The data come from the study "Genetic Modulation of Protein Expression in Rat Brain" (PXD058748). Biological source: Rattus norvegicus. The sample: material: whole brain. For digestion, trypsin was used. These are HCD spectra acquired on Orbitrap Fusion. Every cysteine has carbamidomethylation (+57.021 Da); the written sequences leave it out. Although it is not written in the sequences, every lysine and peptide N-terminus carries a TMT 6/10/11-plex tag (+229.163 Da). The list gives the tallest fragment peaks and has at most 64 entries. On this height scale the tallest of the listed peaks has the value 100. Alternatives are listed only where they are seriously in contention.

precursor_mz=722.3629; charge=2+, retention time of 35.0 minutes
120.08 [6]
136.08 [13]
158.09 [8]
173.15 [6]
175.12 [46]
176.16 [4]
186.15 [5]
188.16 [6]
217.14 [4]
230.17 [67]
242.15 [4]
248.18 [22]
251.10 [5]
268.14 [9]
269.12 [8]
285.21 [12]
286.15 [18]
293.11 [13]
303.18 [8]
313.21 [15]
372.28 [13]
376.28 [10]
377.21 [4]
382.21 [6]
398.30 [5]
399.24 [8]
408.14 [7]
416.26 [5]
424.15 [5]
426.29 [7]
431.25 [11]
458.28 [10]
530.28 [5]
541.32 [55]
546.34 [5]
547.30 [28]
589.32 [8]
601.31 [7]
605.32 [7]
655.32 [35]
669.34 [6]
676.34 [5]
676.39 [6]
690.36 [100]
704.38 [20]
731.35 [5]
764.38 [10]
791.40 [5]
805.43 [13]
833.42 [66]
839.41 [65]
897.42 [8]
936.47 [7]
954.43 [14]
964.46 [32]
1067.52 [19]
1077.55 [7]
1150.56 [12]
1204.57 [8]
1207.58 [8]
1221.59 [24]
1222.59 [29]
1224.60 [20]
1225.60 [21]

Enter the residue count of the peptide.
Residue count: 9.

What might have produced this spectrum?
M(+15.99)LDYEMLQR [0.99]

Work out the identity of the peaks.
136.08 is imm Y; 158.09 is y1-NH3; 175.12 is y1; 230.17 is intact tag; 286.15 is y2-NH3; 303.18 is y2; 377.21 is b1; 399.24 is y3-NH3; 408.14 is internal-DYE; 416.26 is y3; 424.15 is internal-YEM; 426.29 is b2-CH4SO; 530.28 is y4-NH3; 541.32 is b3-CH4SO; 547.30 is y4; 605.32 is b3; 676.34 is y5; 690.36 is p-CH4SO²⁺; 704.38 is b4-CH4SO; 833.42 is b5-CH4SO; 839.41 is y6; 897.42 is b5; 954.43 is y7; 964.46 is b6-CH4SO; 1067.52 is y8; 1077.55 is b7-CH4SO

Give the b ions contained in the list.
b1, b3 and b5.

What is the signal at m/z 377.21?
The annotation at m/z 377.21 is b1, which stands for the first residue (M), charge 1+.

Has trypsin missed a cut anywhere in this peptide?
No site was missed.

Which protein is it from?
CAP-Gly domain-containing linker protein 2 (Clip2, O55156), residues 763 to 771.